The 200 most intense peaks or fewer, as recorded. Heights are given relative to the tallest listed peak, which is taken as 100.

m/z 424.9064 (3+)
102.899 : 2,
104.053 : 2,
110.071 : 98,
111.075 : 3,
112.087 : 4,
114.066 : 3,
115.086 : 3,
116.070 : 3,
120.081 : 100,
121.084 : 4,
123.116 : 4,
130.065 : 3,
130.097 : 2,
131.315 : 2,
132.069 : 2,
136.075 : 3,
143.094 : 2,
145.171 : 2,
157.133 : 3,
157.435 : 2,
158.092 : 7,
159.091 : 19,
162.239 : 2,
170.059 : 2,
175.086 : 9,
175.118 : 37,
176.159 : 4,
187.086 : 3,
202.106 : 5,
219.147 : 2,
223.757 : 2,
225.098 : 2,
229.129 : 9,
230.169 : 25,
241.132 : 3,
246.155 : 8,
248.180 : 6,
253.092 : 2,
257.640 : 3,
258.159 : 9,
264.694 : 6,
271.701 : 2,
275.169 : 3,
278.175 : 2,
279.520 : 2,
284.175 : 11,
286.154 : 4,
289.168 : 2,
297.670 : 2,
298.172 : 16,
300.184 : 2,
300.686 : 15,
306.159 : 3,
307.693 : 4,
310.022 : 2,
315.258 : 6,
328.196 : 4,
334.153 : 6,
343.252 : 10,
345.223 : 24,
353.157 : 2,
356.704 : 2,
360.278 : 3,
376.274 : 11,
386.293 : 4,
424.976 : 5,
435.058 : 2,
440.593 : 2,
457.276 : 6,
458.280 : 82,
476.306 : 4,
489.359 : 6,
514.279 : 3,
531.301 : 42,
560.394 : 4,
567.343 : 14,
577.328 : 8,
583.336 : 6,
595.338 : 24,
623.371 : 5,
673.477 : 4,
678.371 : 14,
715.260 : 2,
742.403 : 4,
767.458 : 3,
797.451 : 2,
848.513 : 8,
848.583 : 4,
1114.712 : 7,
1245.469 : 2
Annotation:
y1 +R 175.118
y2 +A 246.155
y3 +V 345.223
y4 +W 531.301
y5 +F 678.371
b1 +(tmt)-I 343.252
b2 +D 458.280
b3 +H 595.338
b3 2+ 298.172
b4 +F 742.403
b6 2+ +WV 514.279
y1-NH3 158.092
y2-NH3 229.129
y3-NH3 328.196
y4-NH3 2+ 257.640
b3-H2O 577.328
b3-H2O 2+ 289.168
a1 315.258
a3 567.343
internal DH-CO 225.098
internal DH 253.092
internal WV-CO 258.159
internal WV 286.154
internal FW-CO 306.159
internal FW 334.153
imm. H 110.071
imm. R-NH3 112.087
imm. F 120.081
imm. W 159.091
cleaved tag 230.169
imm. H isotope 111.075
imm. F isotope 121.084
Candidate: (tmt)-IDHFWVAR
Confidence: 0.99
Modified residues: a TMT 6/10/11-plex tag on the N-terminus; Monoisotopic mass: 1271.6978 Da; Cleavages seen: 7 of 7; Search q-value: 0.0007; Source protein: SAM domain-containing protein (NEMVEDRAFT_v1g229193, A7S1P9); Location: 80-87; Taxon: Nematostella vectensis; Neutral mass: 1271.697 Da; Order not shown by the fragments: none

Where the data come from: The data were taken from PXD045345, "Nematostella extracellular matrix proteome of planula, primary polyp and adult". The analysed material came from Nematostella vectensis. Cleaved with trypsin. MS instrument: Q Exactive.